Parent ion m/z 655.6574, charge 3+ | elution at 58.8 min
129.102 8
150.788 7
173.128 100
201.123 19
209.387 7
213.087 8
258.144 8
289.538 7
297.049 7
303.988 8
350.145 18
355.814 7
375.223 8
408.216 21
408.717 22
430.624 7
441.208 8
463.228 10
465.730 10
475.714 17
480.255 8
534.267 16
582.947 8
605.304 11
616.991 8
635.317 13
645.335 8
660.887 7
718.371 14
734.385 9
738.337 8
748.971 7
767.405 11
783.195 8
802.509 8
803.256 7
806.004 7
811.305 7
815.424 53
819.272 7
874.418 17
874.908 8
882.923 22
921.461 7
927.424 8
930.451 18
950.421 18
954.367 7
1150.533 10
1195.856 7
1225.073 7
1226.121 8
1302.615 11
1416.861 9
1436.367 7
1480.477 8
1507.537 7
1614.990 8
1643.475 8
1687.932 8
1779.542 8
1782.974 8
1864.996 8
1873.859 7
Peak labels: 375.223 [y3 +VEK] | 718.371 [y6 +TNQ] | 815.424 [y7 +P] | 408.216 [y7++] | 930.451 [y8 +D] | 465.730 [y8++] | 1302.615 [y12] | 882.923 [y16++] | 201.123 [b2 +SL] | 734.385 [b7] | 1150.533 [b11] | 129.102 [y1-H2O] | 258.144 [y2-H2O] | 645.335 [b6-H2O] | 173.128 [a2] | 213.087 [int(PD)] | 350.145 [int(PDH)] | 441.208 [int(PTNQ)] | 463.228 [int(LPDH)] | 534.267 [int(PDHLA)] | 605.304 [int(PDHLAA)] | 408.717 [y7++ isotope]
Interpretation: SLPDHLAATEDPTNQVEK [90%]
Modifications: none | Elemental formula: C83H133N23O32 | Precursor error: +0.8 ppm | Share of listed intensity explained: 53% | Bonds covered: 7 of 17 | Source protein: Fungal lipase-type domain-containing protein (CHLRE_09g390615v5, A0A2K3DE56) | Protein's organism: Chlamydomonas reinhardtii | Stretches of unproven order: S1-L2, P3-L6, A8-E10, T13-Q15, V16-K18

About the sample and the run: Origin (species): Chlamydomonas reinhardtii. Sample details: material: soluble secretome of mating gametes; extract: SDS-PAGE gel slice, tryptic digest. Digested with trypsin. The peptides were measured on Orbitrap Fusion.